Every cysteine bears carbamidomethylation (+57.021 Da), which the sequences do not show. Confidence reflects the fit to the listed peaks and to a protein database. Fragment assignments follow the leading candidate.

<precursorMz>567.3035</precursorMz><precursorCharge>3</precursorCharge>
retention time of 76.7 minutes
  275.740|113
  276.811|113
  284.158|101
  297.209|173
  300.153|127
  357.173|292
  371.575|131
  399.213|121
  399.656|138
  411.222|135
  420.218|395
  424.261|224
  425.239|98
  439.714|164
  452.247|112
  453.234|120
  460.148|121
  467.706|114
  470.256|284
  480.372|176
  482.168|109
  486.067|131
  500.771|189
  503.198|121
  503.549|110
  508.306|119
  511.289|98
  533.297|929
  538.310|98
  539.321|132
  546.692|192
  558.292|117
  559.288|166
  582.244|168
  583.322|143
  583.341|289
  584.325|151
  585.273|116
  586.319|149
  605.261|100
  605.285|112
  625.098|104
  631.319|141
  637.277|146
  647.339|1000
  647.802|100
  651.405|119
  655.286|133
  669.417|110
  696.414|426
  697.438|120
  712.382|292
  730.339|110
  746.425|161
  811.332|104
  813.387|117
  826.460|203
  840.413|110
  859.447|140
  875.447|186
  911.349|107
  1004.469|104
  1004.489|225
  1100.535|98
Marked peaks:
mz,ion
420.218,y4
533.297,y5
647.339,y6
875.447,y8
1004.489,y9
559.288,y10²⁺
470.256,b5
583.341,b6
696.414,b7
1100.535,y10-NH3
452.247,b5-H2O
300.153,internal ALD
357.173,internal GALD
Peptide call: LGALDILEEVNLSGTR
How sure: 98%
PTMs: none; Molecular formula: C73H126N20O26; Calculated mass: 1698.9152 Da; Bonds covered: 7 of 15; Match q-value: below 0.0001

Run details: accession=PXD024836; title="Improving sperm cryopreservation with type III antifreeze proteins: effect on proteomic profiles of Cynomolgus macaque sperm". Recorded for this sample: organism: Macaca fascicularis; material: sperm. For digestion, trypsin was used. These spectra were measured on timsTOF Pro.